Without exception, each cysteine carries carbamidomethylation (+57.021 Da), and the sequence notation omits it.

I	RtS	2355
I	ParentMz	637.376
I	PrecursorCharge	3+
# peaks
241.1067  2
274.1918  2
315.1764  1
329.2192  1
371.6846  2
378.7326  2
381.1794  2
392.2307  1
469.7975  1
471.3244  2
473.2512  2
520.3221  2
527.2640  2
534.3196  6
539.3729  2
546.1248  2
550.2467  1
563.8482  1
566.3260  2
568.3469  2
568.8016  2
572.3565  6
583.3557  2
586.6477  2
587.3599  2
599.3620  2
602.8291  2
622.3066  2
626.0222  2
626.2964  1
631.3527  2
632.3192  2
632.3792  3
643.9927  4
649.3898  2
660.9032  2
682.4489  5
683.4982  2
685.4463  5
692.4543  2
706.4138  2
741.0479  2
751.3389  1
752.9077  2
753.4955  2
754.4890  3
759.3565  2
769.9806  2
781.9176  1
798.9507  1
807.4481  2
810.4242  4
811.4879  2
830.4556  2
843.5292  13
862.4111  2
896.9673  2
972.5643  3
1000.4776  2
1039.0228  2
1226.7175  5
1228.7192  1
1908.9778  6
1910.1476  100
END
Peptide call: RAIELVAGKESAIAQVVR
Conf.: probable, 90%
Other candidates: none close
Mods: none; Formula: C83H148N26O25; Monoisotopic mass: 1909.1109 Da; Intensity explained: 57%
Ions assigned:
* 274.19 = y2 +VR
* 572.36 = y5 +AQV
* 685.45 = y6 +I
* 378.73 = y7++ +A
* 843.53 = y8 +S
* 972.56 = y9 +E
* 1228.72 = y12 +AGK
* 583.36 = b5
* 469.80 = b9++
* 534.32 = b10++ +E
* 566.33 = b5-NH3
* 660.90 = b13-H2O++
* 1910.15 = prec

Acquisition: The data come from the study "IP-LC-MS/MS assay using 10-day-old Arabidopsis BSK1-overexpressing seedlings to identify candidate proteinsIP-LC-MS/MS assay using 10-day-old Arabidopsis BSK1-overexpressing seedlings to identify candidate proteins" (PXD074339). Species: Arabidopsis thaliana. Recorded for this sample: material: seedlings; time: 10 days; extract: anti-GFP immunoprecipitation. Proteins were subjected to digestion with trypsin. Instrument = timsTOF Pro; fragmentation = CID.